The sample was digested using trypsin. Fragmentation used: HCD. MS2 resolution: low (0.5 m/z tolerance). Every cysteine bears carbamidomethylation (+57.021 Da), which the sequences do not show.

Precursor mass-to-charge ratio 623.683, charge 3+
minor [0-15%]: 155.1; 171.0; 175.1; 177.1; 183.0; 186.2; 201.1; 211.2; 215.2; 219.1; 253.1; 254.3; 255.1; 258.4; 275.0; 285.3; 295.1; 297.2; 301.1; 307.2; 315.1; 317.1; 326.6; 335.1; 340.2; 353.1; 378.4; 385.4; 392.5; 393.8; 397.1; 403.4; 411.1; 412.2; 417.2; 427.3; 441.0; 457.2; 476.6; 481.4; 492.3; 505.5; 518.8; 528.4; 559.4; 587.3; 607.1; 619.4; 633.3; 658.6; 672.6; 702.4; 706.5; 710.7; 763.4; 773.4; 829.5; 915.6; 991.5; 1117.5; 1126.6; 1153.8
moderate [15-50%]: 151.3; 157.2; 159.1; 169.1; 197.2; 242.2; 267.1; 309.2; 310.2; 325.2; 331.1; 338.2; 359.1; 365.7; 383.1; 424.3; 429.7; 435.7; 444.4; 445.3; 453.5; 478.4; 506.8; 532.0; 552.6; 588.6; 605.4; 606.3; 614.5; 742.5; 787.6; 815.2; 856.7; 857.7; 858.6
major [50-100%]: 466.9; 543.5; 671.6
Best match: GVPVQVYAGAANAGAVLVGR (99%)
Modified residues: none
Formula: C83H137N25O24
Monoisotopic mass: 1868.0268 Da
Share of listed intensity explained: 23%
Bonds covered: 12 of 19
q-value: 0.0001
Source protein: ABC transporter, periplasmic substrate-binding protein, putative (DR_1655, Q9RTV1)
Protein positions: 107-126
Taxon: Deinococcus radiodurans
Precursor neutral mass: 1868.027 Da
Order taken from the database: G1-V2, V4-Q5, V6-Y7, G9-A11, L17-G19
Annotation: b2 = 157.2; y1 = 175.1; y2-NH3 = 215.2; b3 = 254.3; y4 = 444.4; b5 = 481.4; y12++ = 528.4; y5 = 543.5; y6 = 614.5; y7 = 671.6; y7 M+1 = 672.6; y8 = 742.5; y9 = 856.7; y9 M+1 = 857.7; y13 = 1126.6